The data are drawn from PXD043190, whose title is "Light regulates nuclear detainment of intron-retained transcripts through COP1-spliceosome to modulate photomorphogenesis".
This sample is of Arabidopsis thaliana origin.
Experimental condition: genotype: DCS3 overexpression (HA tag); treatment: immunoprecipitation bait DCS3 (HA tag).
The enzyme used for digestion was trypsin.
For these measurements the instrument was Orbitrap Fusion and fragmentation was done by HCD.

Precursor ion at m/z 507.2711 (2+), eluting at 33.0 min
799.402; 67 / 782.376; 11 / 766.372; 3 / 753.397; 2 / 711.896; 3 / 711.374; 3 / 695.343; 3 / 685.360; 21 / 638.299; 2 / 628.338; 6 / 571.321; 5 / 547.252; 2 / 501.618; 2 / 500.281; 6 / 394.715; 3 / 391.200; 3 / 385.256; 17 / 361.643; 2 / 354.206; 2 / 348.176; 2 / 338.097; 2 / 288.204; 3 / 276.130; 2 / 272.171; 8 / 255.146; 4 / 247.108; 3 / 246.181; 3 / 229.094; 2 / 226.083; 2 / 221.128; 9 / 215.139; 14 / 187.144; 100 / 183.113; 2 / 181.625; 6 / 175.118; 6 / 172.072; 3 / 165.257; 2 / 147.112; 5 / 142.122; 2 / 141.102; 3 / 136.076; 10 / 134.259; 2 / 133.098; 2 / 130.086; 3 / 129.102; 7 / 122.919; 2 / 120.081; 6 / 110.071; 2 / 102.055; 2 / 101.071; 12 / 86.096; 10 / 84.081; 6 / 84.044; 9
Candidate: TINGGADLPR (confident, 99%)
Monoisotopic mass: 1012.5302 Da; Intensity explained: 68%
Peak identities:
immonium L/I: 86.096
internal NG: 172.072
y1+: 175.118
a2+: 187.144
b2+: 215.139
internal NGG: 229.094
y2-NH3+: 255.146
y2+: 272.171
y3+: 385.256
y8-H2O++: 391.200
y4+: 500.281
y5+: 571.321
y6+: 628.338
y7+: 685.360
y8-NH3+: 782.376
y8+: 799.402